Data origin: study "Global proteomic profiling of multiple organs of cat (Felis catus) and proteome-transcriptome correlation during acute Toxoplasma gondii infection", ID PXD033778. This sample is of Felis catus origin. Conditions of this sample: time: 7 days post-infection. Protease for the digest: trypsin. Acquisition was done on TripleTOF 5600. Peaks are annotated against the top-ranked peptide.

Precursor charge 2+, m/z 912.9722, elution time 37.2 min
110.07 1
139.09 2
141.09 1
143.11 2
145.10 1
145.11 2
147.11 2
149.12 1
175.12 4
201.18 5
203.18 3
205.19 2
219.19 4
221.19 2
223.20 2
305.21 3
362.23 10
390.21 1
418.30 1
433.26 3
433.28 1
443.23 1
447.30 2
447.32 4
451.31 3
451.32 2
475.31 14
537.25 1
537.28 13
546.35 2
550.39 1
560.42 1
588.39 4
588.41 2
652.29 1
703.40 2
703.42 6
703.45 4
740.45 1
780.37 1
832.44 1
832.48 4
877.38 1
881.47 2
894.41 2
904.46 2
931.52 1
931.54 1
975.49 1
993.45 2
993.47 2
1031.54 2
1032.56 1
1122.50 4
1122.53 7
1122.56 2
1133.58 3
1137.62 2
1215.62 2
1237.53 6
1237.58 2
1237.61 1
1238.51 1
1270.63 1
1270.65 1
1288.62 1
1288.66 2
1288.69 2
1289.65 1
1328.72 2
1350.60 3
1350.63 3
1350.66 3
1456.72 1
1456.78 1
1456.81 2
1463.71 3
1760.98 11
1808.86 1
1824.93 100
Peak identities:
- 175.12: y1
- 362.23: b1
- 390.21: y3
- 447.32: a2
- 475.31: b2
- 537.28: y4
- 560.42: a3
- 588.41: b3
- 652.29: y5
- 703.42: b4
- 780.37: y6
- 832.48: b5
- 877.38: y7-NH3
- 894.41: y7
- 904.46: precursor-NH3^2
- 931.54: b6
- 993.47: y8
- 1122.53: y9
- 1237.53: y10
- 1270.65: b9-H2O
- 1288.66: b9
- 1350.63: y11
- 1463.71: y12
- 1824.93: precursor
Sequence: (itraq8)-GLIDEVNQDFTNR (very high, 99%)
Modifications: an iTRAQ 8-plex tag on the N-terminus
Theoretical neutral mass: 1823.9320 Da
Intensity explained: 62%
Bonds covered: 11 of 12
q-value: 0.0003
Taxon: Felis catus
Observed mass: 1823.930 Da
Stretches of unproven order: T11-N12